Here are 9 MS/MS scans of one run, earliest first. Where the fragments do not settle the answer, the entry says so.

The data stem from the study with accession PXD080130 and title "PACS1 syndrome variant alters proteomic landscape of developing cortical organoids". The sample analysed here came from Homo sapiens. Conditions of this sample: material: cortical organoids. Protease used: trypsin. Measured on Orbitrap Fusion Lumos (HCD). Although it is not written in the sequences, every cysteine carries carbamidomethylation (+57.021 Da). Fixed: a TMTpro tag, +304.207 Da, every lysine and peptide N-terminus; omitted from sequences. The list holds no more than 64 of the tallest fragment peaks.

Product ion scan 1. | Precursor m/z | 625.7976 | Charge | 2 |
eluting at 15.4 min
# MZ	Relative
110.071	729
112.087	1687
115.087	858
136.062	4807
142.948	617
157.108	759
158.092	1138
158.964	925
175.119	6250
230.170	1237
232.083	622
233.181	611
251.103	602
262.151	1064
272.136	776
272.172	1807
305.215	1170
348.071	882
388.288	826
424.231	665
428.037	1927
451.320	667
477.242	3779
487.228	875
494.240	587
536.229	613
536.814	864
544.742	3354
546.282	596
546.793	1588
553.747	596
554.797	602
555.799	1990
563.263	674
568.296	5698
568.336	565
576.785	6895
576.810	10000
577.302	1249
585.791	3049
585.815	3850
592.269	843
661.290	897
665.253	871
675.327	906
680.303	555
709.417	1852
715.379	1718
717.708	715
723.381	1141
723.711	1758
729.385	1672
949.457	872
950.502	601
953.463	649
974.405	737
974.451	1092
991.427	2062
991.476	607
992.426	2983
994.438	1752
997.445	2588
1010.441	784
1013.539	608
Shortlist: {"ERS(ph)TSMR": "90%"}
Annotation: 175.119 y1; 494.240 y4; 157.108 y1-H2O; 158.092 y1-NH3; 563.263 y5-H3PO4; 424.231 b5-H3PO4 2+; 576.810 precursor-H3PO4 2+; 112.087 immonium R-NH3; 305.215 whole tag

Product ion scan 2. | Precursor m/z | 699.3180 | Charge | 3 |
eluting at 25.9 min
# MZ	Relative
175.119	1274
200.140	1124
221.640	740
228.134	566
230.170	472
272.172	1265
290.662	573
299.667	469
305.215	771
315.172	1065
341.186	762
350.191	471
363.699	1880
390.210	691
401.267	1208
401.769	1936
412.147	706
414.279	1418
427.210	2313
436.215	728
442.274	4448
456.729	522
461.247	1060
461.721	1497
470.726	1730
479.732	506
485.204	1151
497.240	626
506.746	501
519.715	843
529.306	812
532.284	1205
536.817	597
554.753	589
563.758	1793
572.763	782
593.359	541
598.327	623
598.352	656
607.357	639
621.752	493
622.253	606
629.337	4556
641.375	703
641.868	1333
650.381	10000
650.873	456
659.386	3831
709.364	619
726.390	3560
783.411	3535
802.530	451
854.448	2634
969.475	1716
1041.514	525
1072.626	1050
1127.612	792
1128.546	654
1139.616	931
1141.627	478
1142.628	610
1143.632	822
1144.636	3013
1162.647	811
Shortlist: {"HSS(ph)TGDSADAGPPAAGSAR": "90%", "HSST(ph)GDSADAGPPAAGSAR": "5%"}
Annotation under the best match: 175.119 y1; 390.210 y4; 461.247 y5; 532.284 y6; 629.337 y7; 315.172 y7 2+; 726.390 y8; 363.699 y8 2+; 783.411 y9; 854.448 y10; 969.475 y11; 442.274 b1; 221.640 b1 2+; 529.306 b2; 485.204 b6 2+; 621.752 b9 2+; 709.364 y8-NH3; 598.327 b3-H3PO4; 299.667 b3-H3PO4 2+; 350.191 b4-H3PO4 2+; 436.215 b6-H3PO4 2+; 479.732 b7-H3PO4 2+; 519.715 b7-H2O 2+; 572.763 b9-H3PO4 2+; 414.279 a1; 305.215 whole tag; 622.253 b9 2+ iso1

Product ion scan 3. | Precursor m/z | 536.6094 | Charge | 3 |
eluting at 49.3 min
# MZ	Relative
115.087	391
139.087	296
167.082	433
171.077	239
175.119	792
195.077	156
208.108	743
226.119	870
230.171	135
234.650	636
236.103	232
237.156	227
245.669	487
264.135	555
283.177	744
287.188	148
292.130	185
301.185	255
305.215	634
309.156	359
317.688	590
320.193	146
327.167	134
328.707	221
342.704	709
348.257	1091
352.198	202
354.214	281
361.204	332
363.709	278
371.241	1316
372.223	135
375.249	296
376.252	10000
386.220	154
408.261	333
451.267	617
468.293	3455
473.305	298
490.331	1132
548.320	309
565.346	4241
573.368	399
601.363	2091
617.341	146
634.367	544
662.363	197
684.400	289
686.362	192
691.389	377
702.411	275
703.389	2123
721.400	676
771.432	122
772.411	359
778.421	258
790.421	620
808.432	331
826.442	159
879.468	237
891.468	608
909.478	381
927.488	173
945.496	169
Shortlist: {"APQTSSS(ph)PPPVR": "95%"}
Annotation: 175.119 y1; 371.241 y3; 468.293 y4; 234.650 y4 2+; 565.346 y5; 283.177 y5 2+; 376.252 b1; 473.305 b2; 601.363 b3; 702.411 b4; 354.214 y3-NH3; 451.267 y4-NH3; 548.320 y5-NH3; 634.367 y6-H3PO4; 317.688 y6-H3PO4 2+; 721.400 y7-H3PO4; 361.204 y7-H3PO4 2+; 808.432 y8-H3PO4; 909.478 y9-H3PO4; 684.400 b4-H2O; 771.432 b5-H2O; 772.411 b5-NH3; 945.496 b7-H3PO4; 348.257 a1; 573.368 a3; 226.119 int. PQ; 309.156 int. PQT-H2O; 327.167 int. PQT; 305.215 whole tag

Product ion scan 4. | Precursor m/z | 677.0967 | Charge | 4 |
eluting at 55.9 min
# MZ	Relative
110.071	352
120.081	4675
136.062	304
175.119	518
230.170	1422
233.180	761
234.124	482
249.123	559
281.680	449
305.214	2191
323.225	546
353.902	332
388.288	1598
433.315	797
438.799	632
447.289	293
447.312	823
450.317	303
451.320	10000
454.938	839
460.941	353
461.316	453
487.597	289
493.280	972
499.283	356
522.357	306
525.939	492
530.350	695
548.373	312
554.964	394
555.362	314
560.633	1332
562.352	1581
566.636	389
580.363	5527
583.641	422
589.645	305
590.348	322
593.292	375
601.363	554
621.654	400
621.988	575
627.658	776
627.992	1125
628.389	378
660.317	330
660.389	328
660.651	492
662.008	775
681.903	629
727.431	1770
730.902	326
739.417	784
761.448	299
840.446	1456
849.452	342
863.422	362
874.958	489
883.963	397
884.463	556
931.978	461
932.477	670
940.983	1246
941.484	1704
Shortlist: {"RKPS(ph)TSDDSDSNFEK": "90%", "RKPSTS(ph)DDSDSNFEK": "5%"}
Annotation under the best match: 451.320 y1; 580.363 y2; 727.431 y3; 461.316 b1; 447.312 b2 2+; 487.597 b7 3+; 525.939 b8 3+; 593.292 b10 3+; 660.317 b12 3+; 562.352 y2-H2O; 281.680 y2-H2O 2+; 438.799 b2-NH3 2+; 530.350 b4-H3PO4 2+; 681.903 b7-H3PO4 2+; 739.417 b8-H3PO4 2+; 840.446 b10-H3PO4 2+; 883.963 b11-H3PO4 2+; 940.983 b12-H3PO4 2+; 120.081 immonium F; 305.214 whole tag; 660.651 b12 3+ iso1; 884.463 b11-H3PO4 2+ iso1; 941.484 b12-H3PO4 2+ iso1

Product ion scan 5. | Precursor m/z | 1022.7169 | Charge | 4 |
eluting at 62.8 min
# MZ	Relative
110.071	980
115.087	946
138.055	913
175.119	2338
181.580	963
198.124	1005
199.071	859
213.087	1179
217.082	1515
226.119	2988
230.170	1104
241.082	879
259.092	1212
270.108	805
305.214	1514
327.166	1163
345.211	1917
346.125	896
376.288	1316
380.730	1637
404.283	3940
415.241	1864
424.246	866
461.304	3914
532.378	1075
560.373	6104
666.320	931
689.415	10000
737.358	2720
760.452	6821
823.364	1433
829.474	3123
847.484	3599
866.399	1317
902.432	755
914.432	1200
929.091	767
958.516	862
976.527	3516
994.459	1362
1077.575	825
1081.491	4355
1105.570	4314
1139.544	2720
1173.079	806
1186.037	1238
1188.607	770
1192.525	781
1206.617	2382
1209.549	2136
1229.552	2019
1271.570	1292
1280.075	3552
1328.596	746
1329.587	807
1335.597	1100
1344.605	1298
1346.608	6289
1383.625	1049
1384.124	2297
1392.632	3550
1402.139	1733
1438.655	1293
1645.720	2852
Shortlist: {"VGVEASEETPQTSSSSARPGT(ph)PSDHQSQEASQFER": "45%", "VGVEASEETPQTSSS(ph)SARPGTPSDHQSQEASQFER": "15%", "VGVEASEETPQTSSSS(ph)ARPGTPSDHQSQEASQFER": "15%", "VGVEASEETPQTSS(ph)SSARPGTPSDHQSQEASQFER": "15%"}
Annotation under the best match: 175.119 y1; 226.119 y3 2+; 666.320 y5; 737.358 y6; 866.399 y7; 994.459 y8; 1081.491 y9; 1209.549 y10; 1346.608 y11; 1645.720 y14; 823.364 y14 2+; 404.283 b1; 461.304 b2; 560.373 b3; 689.415 b4; 760.452 b5; 847.484 b6; 976.527 b7; 1105.570 b8; 1206.617 b9; 1192.525 y10-NH3; 1328.596 y11-H2O; 1329.587 y11-NH3; 1186.037 y22-H3PO4 2+; 1229.552 y23-H3PO4 2+; 1280.075 y24-H3PO4 2+; 1392.632 y26-H3PO4 2+; 829.474 b6-H2O; 958.516 b7-H2O; 1188.607 b9-H2O; 1173.079 b21-H3PO4 2+; 376.288 a1; 532.378 a3; 1077.575 a8; 199.071 int. SE-H2O; 217.082 int. SE; 241.082 int. EE-H2O; 259.092 int. EE; 327.166 int. TPQ; 346.125 int. SEE; 110.071 immonium H; 305.214 whole tag

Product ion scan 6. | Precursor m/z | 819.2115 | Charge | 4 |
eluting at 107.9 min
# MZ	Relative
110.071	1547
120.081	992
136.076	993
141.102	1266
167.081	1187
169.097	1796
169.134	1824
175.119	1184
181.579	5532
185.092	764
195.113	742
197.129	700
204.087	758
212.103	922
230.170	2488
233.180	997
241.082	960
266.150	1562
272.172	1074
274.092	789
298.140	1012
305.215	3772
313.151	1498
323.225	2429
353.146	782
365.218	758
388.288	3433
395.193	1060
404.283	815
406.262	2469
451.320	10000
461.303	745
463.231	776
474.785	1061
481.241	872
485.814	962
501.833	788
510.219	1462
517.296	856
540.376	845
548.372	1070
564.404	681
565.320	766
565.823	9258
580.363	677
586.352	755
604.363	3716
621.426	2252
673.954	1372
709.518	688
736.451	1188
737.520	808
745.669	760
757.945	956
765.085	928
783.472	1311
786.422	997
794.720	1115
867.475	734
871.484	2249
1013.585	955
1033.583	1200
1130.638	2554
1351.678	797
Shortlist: {"VQSLEGEKLS(ph)PKSDISPLTPR": "55%", "VQS(ph)LEGEKLSPKSDISPLTPR": "35%"}
Annotation under the best match: 175.119 y1; 272.172 y2; 783.472 y7; 757.945 y11 2+; 404.283 b1; 794.720 precursor-H3PO4 4+; 305.215 whole tag

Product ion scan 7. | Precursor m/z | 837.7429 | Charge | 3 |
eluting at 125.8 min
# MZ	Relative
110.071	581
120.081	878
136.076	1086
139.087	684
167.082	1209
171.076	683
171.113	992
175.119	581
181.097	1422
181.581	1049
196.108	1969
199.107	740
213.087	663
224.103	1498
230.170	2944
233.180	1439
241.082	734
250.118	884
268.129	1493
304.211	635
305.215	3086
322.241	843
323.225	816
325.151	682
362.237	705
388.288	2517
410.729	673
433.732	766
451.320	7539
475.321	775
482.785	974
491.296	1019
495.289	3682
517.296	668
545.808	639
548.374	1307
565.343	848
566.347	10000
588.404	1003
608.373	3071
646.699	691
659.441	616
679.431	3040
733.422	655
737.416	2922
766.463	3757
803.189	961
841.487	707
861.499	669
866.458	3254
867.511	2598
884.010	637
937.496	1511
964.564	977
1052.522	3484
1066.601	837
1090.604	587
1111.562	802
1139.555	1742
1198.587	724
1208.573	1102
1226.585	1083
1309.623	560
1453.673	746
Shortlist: {"WLEEADSSTGS(ph)PTSIDK": "90%"}
Annotation: 451.320 y1; 566.347 y2; 679.431 y3; 766.463 y4; 867.511 y5; 964.564 y6; 482.785 y6 2+; 491.296 b1; 733.422 b3; 517.296 y7-H3PO4 2+; 1090.604 y8-H3PO4; 545.808 y8-H3PO4 2+; 305.215 whole tag

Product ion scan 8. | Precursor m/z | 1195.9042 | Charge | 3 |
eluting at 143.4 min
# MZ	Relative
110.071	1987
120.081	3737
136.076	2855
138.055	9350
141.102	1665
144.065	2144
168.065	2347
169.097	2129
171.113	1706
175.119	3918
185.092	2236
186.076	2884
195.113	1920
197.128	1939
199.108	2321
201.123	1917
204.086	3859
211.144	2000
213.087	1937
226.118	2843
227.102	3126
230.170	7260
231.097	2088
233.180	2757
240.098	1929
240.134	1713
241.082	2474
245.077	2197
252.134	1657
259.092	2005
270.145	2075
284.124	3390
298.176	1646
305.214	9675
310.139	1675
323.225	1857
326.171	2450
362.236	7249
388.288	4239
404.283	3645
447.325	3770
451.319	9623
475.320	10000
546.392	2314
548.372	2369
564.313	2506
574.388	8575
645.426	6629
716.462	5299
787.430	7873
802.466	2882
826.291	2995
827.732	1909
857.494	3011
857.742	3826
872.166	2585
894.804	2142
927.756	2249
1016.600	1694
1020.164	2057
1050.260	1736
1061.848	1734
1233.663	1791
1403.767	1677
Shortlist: {"GLVAAYS(ph)GDSDNEEELVERLESEEEK": "25%", "GLVAAY(ph)SGDSDNEEELVERLESEEEK": "25%", "GLVAAYSGDSDNEEELVERLES(ph)EEEK": "5%", "GLVAAYSGDS(ph)DNEEELVERLESEEEK": "5%"}
Annotation under the best match: 451.319 y1; 362.236 b1; 475.320 b2; 574.388 b3; 645.426 b4; 716.462 b5; 447.325 a2; 546.392 a3; 136.076 immonium Y; 305.214 whole tag

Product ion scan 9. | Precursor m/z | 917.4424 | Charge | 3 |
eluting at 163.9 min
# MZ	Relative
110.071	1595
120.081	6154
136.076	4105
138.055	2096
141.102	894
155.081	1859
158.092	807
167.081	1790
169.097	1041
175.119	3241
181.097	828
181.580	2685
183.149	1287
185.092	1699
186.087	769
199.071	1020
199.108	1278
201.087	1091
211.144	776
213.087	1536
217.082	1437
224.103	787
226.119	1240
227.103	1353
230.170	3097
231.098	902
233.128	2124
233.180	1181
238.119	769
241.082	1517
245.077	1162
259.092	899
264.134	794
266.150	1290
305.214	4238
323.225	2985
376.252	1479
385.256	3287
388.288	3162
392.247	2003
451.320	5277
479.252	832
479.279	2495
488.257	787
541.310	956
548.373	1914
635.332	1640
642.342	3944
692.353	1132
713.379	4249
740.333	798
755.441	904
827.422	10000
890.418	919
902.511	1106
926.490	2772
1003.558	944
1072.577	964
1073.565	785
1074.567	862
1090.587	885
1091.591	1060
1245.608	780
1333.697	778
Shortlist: {"SSYANVFGDGPYSTFLTSS(ph)PIR": "80%", "SSYANVFGDGPYSTFLTS(ph)SPIR": "15%"}
Annotation under the best match: 175.119 y1; 385.256 y3; 740.333 y6; 392.247 b1; 479.279 b2; 642.342 b3; 713.379 b4; 827.422 b5; 926.490 b6; 1073.565 b7; 1245.608 b9; 158.092 y1-NH3; 541.310 y5-H3PO4; 755.441 y7-H3PO4; 902.511 y8-H3PO4; 1003.558 y9-H3PO4; 1090.587 y10-H3PO4; 155.081 int. GP; 183.149 int. PI-CO; 186.087 int. AN; 211.144 int. PI; 120.081 immonium F; 136.076 immonium Y; 305.214 whole tag; 1074.567 b7 iso1; 1091.591 y10-H3PO4 iso1